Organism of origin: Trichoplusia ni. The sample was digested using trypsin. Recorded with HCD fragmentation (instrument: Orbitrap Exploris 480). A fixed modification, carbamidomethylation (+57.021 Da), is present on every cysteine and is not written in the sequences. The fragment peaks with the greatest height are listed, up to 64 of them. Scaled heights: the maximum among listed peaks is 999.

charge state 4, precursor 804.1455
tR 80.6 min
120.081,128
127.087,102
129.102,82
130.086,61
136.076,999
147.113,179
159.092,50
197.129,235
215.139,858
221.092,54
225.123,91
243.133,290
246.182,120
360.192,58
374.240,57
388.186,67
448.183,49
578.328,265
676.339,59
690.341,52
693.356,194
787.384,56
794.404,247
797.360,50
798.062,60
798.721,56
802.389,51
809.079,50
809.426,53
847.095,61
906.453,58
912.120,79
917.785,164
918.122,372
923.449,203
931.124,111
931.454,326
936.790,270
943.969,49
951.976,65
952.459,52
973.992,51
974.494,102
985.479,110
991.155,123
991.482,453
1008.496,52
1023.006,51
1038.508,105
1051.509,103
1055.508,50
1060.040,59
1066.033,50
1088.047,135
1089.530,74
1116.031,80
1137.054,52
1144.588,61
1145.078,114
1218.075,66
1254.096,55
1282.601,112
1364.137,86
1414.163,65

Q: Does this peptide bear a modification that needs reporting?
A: No, none.

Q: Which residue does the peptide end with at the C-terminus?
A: That is lysine (K).

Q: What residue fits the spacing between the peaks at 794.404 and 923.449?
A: The two peaks differ by 129.045; this matches glutamate (E), residue mass 129.043.

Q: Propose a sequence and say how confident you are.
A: ELYGPDNHLVEWHRTLTTQETDGFQVK
Certainty: 99%

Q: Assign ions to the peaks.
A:
- y(1), 147.113
- y(2), 246.182
- y(3), 374.240
- y(5), 578.328
- y(6), 693.356
- y(7), 794.404
- y(8), 923.449
- y(9), 1051.509
- y(16)++, 973.992
- y(17)++, 1038.508
- y(18)++, 1088.047
- y(19)++, 1144.588
- y(20)+++, 809.079
- y(21)+++, 847.095
- y(23)+++, 917.785
- y(24)+++, 936.790
- y(25)+++, 991.155
- b(2), 243.133
- y(1)-H2O, 129.102
- y(1)-NH3, 130.086
- b(2)-H2O, 225.123
- b(3)-H2O, 388.186
- b(17)-NH3++, 1023.006
- b(19)-H2O++, 1137.054
- a(2), 215.139
- internal YG, 221.092
- internal DGFQ, 448.183
- internal PDNHLV, 676.339
- immonium F, 120.081
- immonium Y, 136.076
- immonium W, 159.092
- y(23)+++ isotope, 918.122
- y(16)++ isotope, 974.494

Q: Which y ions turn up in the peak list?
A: y1, y2, y3, y5, y6, y7, y8, y9, y16, y17, y18, y19, y20, y21, y23, y24 and y25.

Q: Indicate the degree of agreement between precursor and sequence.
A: Computed m/z 804.1454, giving +0.1 ppm error.

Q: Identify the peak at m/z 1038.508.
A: m/z 1038.508 is assigned as y(17)++, that is, the last 17 residues (EWHRTLTTQETDGFQVK), charge 2+.

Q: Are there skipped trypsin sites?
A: Missed cleavages: 1; C-terminal to R14.